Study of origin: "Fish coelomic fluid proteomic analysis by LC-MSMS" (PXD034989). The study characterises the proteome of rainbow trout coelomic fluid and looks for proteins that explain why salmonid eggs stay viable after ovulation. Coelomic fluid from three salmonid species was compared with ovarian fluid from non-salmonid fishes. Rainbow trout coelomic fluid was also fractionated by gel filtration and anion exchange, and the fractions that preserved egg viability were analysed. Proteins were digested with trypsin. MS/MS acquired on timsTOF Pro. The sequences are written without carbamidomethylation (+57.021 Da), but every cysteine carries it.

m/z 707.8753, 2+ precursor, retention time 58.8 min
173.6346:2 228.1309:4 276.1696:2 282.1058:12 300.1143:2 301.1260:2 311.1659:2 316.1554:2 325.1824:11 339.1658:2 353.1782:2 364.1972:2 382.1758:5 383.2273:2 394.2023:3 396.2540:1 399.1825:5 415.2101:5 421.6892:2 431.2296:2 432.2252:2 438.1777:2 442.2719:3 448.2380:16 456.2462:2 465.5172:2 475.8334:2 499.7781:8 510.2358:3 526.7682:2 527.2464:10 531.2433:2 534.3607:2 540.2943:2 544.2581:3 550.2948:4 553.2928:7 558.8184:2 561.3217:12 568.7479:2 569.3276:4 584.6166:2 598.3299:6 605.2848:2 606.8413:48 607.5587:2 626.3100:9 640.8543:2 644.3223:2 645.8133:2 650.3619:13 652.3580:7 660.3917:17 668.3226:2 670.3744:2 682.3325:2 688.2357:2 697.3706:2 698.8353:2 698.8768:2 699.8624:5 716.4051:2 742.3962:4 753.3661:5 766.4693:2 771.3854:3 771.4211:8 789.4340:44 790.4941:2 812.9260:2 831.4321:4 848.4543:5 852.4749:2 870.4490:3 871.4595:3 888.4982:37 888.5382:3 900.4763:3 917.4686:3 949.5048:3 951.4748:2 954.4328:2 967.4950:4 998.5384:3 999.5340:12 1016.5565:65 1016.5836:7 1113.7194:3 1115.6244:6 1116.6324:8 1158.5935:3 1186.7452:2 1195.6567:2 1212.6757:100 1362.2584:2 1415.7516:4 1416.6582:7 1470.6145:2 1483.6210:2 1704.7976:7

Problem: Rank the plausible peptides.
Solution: {"DSPVQVEVISDVK": 0.99}

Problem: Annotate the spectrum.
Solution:
ion	m/z
internal-VQ	228.13
b3-18	282.11
b3	300.11
internal-PVQ	325.18
b4	399.18
y4	448.24
internal-VQVE	456.25
y9-18^2	499.78
b5	527.25
internal-PVQVE	553.29
y5	561.32
y11-17^2	598.33
y11^2	606.84
b6	626.31
y12^2	650.36
internal-PVQVEV	652.36
y6	660.39
y7-18	771.42
y7	789.43
y8	888.50
b9	967.50
y9-18	998.54
y9-17	999.53
y9	1016.56
y10	1115.62
y10 isotope	1116.63
y11-17	1195.66
y11	1212.68

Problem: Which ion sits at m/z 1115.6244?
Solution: For m/z 1115.6244, the assignment is y10: the last 10 residues (VQVEVISDVK), charge 1+.

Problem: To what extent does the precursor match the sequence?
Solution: The theoretical m/z is 707.8748, which gives an error of +0.7 ppm.

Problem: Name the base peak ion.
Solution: The ion at m/z 1212.6757 is y11, corresponding to the last 11 residues (PVQVEVISDVK), charge 1+.

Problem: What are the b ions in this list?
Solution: b3, b4, b5, b6 and b9.